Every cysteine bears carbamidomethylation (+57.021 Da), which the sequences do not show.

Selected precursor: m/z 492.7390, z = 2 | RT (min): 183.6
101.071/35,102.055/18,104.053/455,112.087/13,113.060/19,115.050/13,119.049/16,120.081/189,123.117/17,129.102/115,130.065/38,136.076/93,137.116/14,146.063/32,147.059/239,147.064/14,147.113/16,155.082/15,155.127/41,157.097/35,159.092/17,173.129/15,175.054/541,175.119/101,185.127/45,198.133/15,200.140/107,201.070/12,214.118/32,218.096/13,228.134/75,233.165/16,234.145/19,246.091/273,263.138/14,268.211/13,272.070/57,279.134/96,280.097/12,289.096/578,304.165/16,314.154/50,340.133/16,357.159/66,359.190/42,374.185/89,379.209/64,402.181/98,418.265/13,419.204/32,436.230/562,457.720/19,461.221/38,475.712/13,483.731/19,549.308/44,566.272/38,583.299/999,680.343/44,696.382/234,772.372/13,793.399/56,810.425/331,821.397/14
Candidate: (+43.01)-MNIFGGFR (very high, 99%)
Mods: carbamylation on the N-terminus
Molecular formula: C44H65N13O11S
Matched intensity: 77%
Backbone bonds with an ion: 6 of 7
Species: Homo sapiens
Observed mass: 983.463 Da
Residues the ladder does not order: G6-F7
Assignments:
m/z 583.30: y5
m/z 289.10: b2
m/z 436.23: y4
m/z 175.05: b1
m/z 104.05: immonium M
m/z 810.43: y7
m/z 147.06: a1
m/z 696.38: y6
m/z 120.08: immonium F
m/z 200.14: internal-NI-CO
m/z 175.12: y1
m/z 402.18: b3
m/z 374.19: a3
m/z 228.13: internal-NI
m/z 379.21: y3
m/z 272.07: b2-NH3
m/z 793.40: y7-NH3
m/z 566.27: y5-NH3
m/z 419.20: y4-NH3
m/z 483.73: precursor-H2O++
m/z 115.05: internal-GG
m/z 112.09: immonium R-NH3

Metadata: The specimen is from Homo sapiens. Experimental condition: material: cells; strain: 143B.TK- and its rho0 derivative (mixed); method: SILAC labelling, Q Exactive; silac mix: rho0 cells versus parental 143B.TK- cells. Digestion was done with trypsin. Fragmentation = HCD.